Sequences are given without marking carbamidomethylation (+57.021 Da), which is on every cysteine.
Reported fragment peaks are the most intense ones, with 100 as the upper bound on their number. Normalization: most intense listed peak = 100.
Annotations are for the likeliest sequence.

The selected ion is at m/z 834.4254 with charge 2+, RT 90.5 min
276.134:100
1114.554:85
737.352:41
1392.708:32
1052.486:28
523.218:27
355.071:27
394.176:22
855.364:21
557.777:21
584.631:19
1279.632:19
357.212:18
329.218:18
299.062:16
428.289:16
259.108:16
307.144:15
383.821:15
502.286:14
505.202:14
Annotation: 259.108 is b2-NH3+, 276.134 is b2+, 307.144 is y2+, 394.176 is y3+, 505.202 is y4-H2O+, 523.218 is y4+, 737.352 is y6+, 1052.486 is y8+, 1279.632 is y10+, 1392.708 is y11+
ID: FQLNLDK(+72.02)TIESCK
Posterior probability: 75%
Neutral mass: 1666.836 Da

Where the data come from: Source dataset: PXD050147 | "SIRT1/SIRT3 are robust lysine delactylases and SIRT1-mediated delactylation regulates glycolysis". The material is from Homo sapiens. Cleavage enzyme: trypsin. Instrument: Q Exactive HF (fragmentation by HCD).